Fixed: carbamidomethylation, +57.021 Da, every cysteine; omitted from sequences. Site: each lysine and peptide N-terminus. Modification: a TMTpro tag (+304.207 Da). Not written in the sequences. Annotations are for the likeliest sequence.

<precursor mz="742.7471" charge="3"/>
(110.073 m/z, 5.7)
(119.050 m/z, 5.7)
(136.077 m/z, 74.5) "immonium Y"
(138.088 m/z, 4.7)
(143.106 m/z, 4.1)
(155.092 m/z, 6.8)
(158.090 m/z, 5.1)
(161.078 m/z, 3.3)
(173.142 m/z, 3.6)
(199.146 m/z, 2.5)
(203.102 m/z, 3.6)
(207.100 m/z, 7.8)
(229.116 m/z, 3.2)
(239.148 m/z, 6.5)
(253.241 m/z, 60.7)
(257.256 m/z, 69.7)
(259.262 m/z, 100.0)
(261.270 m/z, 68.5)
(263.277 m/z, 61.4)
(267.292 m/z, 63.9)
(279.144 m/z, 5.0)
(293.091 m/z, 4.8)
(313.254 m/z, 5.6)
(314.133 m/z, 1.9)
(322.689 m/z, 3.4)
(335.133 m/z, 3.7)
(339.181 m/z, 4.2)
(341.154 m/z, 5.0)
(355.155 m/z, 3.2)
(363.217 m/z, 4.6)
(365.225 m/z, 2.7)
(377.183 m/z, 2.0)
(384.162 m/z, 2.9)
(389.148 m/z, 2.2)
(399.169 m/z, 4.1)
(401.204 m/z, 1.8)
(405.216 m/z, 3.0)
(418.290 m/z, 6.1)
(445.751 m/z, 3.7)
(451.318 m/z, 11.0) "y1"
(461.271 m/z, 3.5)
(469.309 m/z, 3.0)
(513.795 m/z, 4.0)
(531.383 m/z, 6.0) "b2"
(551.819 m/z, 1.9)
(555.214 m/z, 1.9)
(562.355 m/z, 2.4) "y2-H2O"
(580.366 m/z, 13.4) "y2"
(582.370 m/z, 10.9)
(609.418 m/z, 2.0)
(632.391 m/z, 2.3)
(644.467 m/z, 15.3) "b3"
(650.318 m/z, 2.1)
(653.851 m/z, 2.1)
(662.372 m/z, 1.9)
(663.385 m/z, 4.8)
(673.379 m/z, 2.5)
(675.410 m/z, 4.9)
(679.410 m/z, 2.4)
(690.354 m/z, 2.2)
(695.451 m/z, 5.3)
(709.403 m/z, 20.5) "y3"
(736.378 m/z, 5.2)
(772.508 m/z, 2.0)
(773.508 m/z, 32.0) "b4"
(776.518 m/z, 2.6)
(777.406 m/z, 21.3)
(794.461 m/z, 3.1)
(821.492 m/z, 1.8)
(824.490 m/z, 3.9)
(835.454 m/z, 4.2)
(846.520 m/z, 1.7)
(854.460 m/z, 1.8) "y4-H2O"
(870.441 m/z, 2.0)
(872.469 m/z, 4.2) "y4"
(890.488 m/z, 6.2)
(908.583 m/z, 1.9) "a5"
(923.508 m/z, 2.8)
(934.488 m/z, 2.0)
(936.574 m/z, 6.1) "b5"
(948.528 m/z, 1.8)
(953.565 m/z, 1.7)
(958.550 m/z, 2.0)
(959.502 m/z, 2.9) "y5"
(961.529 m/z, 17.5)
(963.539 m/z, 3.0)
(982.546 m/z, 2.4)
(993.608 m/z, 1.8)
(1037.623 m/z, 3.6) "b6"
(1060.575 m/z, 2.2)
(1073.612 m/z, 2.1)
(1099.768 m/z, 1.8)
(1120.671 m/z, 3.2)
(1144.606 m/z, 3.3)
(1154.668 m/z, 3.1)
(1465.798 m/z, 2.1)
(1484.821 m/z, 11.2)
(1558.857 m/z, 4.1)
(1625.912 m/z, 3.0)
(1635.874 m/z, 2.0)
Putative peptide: LLLEYTETSYEEK 0.90
Modified residues: only the fixed ones
Formula: C89[13C]14H162N16[15N]4O33
Calculated monoisotopic mass: 2225.1964 Da
Mass error: +10.3 ppm
Backbone bonds with an ion: 10 of 12
Order not shown by the fragments: L1-L2, E7-T8
Looks chimeric with: GQATDIAIQAEEIMK [z=3] - b5 777.406, y4 824.490, b6 890.488, b7 961.529

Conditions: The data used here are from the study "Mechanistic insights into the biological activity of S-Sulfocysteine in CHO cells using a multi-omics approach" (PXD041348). The sample analysed here came from Cricetulus griseus. Experimental condition: run type: fraction series; strain: CHO-K1 GS; material: cells; extract: tryptic peptides, high pH reversed-phase fraction; fraction: fraction 2. The protease here was trypsin. The peptides were measured on timsTOF Pro.